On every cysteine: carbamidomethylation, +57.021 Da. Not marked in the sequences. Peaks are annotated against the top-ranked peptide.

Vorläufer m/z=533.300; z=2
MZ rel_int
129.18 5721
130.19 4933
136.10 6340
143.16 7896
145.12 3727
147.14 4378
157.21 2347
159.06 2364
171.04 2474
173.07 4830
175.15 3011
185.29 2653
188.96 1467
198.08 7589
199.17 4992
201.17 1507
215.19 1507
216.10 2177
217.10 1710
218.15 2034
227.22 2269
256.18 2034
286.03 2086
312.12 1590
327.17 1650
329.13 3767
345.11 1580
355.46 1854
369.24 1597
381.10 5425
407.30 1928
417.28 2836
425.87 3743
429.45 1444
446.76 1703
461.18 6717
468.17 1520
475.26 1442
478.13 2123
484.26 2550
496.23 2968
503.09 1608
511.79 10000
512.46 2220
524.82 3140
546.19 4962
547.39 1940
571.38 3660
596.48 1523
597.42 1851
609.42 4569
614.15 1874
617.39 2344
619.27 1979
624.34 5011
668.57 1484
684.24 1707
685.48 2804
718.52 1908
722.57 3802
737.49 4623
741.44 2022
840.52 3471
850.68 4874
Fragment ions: 147.14: y1 +K, 218.15: y2 +A, 381.10: y3 +Y, 496.23: y4 +D, 624.34: y5 +K, 737.49: y6 +I, 369.24: y6++, 850.68: y7 +L, 425.87: y7++, 145.12: b1 +[+43.0058]-T, 216.10: b2 +A, 329.13: b3 +L, 685.48: b6 +IKD, 129.18: y1-H2O, 201.17: y2-NH3, 198.08: b2-H2O, 136.10: Imm-Y
Leading candidate: [+43.0058]-TALIKDYAK
Confidence: probable
Modified residues: carbamylation on the N-terminus | Molecular formula: C48H80N12O15 | Intensity explained: 34% | Bond coverage: 8 of 8 | Source protein: Small ribosomal subunit protein uS15 (rpsO, A9W8P9) | Location: 9-17 | Protein's organism: Methylorubrum extorquens | Measured neutral mass: 1064.585 Da | Residues whose order the peaks leave open: none

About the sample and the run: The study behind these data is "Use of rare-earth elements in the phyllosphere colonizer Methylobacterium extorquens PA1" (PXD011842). The sample was prepared from Methylorubrum extorquens PA1. Conditions of this sample: strain: PA1; material: bacterial cells. The sample was digested using trypsin. Run on Orbitrap Fusion, fragmented with HCD. The fragment scans are low resolution (about ±0.5 m/z).